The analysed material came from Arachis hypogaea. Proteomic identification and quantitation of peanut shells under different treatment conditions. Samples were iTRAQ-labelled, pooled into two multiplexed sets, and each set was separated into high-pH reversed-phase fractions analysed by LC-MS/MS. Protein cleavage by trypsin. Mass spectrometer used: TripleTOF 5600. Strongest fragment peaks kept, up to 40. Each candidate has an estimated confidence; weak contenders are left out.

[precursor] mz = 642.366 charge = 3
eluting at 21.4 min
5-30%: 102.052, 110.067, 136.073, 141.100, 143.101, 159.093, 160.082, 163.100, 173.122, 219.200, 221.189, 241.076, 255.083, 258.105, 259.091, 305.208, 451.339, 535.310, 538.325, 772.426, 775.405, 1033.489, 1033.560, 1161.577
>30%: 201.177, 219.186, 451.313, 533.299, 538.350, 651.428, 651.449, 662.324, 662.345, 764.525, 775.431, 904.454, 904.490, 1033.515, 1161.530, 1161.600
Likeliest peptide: (+304.21)-NNELEEQIISK(+304.21) (0.99)
Mods: an iTRAQ 8-plex tag on the N-terminus and an iTRAQ 8-plex tag on K11
Matched intensity: 44%
Observed mass: 1924.076 Da
Ion assignments:
internal EE 259.091
y1 451.313
b2 533.299
y2 538.350
y3 651.428
b3 662.345
y4 764.525
b4 775.431
b5 904.454
b6 1033.515
b7 1161.577